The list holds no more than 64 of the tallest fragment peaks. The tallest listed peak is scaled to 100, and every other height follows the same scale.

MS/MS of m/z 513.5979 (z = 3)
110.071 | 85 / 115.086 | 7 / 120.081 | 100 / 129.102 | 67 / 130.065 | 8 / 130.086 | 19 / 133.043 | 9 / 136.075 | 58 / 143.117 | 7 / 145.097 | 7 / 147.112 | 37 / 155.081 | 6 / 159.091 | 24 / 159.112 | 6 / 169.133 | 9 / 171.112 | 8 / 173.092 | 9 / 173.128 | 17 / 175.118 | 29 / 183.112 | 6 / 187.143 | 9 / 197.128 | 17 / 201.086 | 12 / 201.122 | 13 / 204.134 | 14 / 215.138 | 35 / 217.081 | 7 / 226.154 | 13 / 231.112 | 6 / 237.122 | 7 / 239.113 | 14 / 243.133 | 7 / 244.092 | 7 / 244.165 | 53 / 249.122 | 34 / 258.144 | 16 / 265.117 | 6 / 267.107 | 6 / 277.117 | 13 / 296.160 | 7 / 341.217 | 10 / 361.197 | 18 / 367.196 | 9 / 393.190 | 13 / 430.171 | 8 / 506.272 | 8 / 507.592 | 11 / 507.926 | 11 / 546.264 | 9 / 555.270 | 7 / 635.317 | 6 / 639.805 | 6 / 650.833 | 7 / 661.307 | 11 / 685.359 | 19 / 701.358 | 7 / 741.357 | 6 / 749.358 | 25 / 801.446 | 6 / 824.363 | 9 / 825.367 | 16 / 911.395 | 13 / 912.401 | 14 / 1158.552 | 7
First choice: HTVYPRPEEWPK
Conf.: 0.99
Mods: none | Theoretical neutral mass: 1537.7678 Da | Precursor error: +2.7 ppm | Intensity explained: 41% | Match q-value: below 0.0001 | Source protein: DNA-directed RNA polymerase II subunit RPB3 (POLR2C, A0A671WLV4) | Residues: 194-205 | Taxon: Sparus aurata
Fragment ions:
110.071 | 85 Imm-H / 115.086 | 7 none / 120.081 | 100 none / 129.102 | 67 y1-H2O / 130.065 | 8 none / 130.086 | 19 y1-NH3 / 133.043 | 9 none / 136.075 | 58 Imm-Y / 143.117 | 7 none / 145.097 | 7 none / 147.112 | 37 y1 / 155.081 | 6 none / 159.091 | 24 Imm-W / 159.112 | 6 none / 169.133 | 9 none / 171.112 | 8 none / 173.092 | 9 none / 173.128 | 17 none / 175.118 | 29 none / 183.112 | 6 none / 187.143 | 9 none / 197.128 | 17 none / 201.086 | 12 none / 201.122 | 13 none / 204.134 | 14 none / 215.138 | 35 none / 217.081 | 7 none / 226.154 | 13 y2-H2O / 231.112 | 6 none / 237.122 | 7 none / 239.113 | 14 b2 / 243.133 | 7 none / 244.092 | 7 none / 244.165 | 53 y2 / 249.122 | 34 none / 258.144 | 16 none / 265.117 | 6 none / 267.107 | 6 none / 277.117 | 13 none / 296.160 | 7 none / 341.217 | 10 none / 361.197 | 18 none / 367.196 | 9 none / 393.190 | 13 y6++ / 430.171 | 8 none / 506.272 | 8 none / 507.592 | 11 parent-H2O+++ / 507.926 | 11 parent-H2O+++ isotope / 546.264 | 9 b9-H2O++ / 555.270 | 7 b9++ / 635.317 | 6 none / 639.805 | 6 none / 650.833 | 7 y10++ / 661.307 | 11 none / 685.359 | 19 none / 701.358 | 7 y11++ / 741.357 | 6 none / 749.358 | 25 none / 801.446 | 6 none / 824.363 | 9 none / 825.367 | 16 none / 911.395 | 13 none / 912.401 | 14 none / 1158.552 | 7 none

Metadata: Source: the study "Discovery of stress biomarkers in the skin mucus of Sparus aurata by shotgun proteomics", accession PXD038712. The sample originates from Sparus aurata. The peptides come from proteins digested with trypsin. For these measurements the instrument was Q Exactive.